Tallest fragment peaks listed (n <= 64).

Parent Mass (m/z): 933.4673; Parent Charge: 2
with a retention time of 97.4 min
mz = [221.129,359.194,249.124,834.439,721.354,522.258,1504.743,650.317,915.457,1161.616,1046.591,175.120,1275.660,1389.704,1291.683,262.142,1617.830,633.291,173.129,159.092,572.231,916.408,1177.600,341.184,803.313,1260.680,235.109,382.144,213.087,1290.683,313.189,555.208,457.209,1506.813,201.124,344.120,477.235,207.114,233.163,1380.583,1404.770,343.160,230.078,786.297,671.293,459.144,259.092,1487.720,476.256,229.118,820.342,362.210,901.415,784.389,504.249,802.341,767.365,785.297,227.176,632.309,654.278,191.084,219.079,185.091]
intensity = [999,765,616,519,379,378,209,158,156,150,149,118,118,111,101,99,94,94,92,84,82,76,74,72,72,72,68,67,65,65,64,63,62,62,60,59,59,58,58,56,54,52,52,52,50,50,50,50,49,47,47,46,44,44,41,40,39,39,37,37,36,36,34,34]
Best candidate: TFLDNNDLVLAQYPDK 99%
Modifications: none | Chemical formula: C84H128N20O28 | Cleavages seen: 12 of 15 | Measured neutral mass: 1864.920 Da | Residues the ladder does not order: T1-F2, L8-V9, D15-K16
Fragment matches:
a2	221.129
y3	359.194
b2	249.124
y7	834.439
y6	721.354
y4	522.258
y13	1504.743
y5	650.317
y10	1161.616
y9	1046.591
y11	1275.660
y12	1389.704
y2	262.142
y14	1617.830
y5-NH3	633.291
b8-NH3	916.408
y3-H2O	341.184
int. PD	213.087
int. LAQ	313.189
int. LDNN	457.209
int. LD-CO	201.124
int. DNN	344.120
b4	477.235
int. LDN	343.160
int. DN	230.078
int. LD	229.118
b7	820.342
b3	362.210
y4-H2O	504.249
b7-H2O	802.341
y5-H2O	632.309
int. PD-CO	185.091

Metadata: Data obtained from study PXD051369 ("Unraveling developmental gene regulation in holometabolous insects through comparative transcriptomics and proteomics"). The sample is from Bombyx mori. Experimental condition: material: whole animal; time: pupa, day 3 post-pupation; stage: pupa. Enzyme used for proteolysis: trypsin. Fragment spectra were generated by HCD and measured on Orbitrap Exploris 480.